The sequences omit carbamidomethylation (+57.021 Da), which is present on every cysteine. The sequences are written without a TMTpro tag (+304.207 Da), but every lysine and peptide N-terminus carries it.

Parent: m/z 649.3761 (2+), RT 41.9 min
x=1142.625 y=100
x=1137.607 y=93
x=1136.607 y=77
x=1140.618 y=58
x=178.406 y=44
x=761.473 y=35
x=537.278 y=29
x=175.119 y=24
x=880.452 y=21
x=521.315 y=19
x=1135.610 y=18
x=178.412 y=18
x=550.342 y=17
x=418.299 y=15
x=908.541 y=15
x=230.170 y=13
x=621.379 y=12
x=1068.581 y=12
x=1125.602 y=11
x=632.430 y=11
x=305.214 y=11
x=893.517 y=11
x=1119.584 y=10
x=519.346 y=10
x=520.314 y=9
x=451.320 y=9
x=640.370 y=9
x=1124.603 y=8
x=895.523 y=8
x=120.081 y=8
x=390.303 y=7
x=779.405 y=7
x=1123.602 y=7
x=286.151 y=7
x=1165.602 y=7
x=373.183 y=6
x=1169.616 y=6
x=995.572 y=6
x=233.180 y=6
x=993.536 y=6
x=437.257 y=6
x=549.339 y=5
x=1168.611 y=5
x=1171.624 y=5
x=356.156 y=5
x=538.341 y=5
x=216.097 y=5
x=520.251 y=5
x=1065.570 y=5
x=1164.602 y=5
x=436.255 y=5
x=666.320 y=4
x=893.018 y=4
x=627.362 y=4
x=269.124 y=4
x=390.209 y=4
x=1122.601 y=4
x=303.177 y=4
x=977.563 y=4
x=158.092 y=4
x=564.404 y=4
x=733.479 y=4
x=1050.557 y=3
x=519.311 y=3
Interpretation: LTLEFSQR
Assignment confidence: tentative
Close rivals: LTLESFQR, speculative
The peaks leave doubt about the order of one residue pair.
Precursor neutral mass: 1296.738 Da
Labelled peaks (best match): 120.081 [Imm-F], 158.092 [y1-NH3], 175.119 [y1], 286.151 [y2-NH3], 303.177 [y2], 305.214 [intact tag], 373.183 [y3-NH3], 390.209 [y3], 390.303 [a1], 418.299 [b1], 519.346 [b2], 520.251 [y4-NH3], 537.278 [y4], 632.430 [b3], 640.370 [parent-H2O++], 666.320 [y5], 733.479 [a4], 761.473 [b4], 779.405 [y6], 880.452 [y7], 908.541 [b5], 977.563 [b6-H2O], 995.572 [b6]

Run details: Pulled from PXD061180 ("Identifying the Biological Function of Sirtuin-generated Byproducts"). The biological material was derived from Homo sapiens. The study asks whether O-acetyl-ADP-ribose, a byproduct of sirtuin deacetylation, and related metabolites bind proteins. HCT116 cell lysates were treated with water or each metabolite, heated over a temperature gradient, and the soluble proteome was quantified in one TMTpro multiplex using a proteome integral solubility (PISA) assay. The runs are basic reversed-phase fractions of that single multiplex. Sample conditions: strain: HCT116; material: cell lysate; extract: soluble fraction after 48-58 °C heat gradient; multiplexed treatments: water control, O-acetyl-ADP-ribose, ADP-ribose, nicotinamide, NAD, AMP (1 mM each). The sample was digested using trypsin. The peptide ions were fragmented by HCD; the mass spectrometer was Orbitrap Fusion Lumos.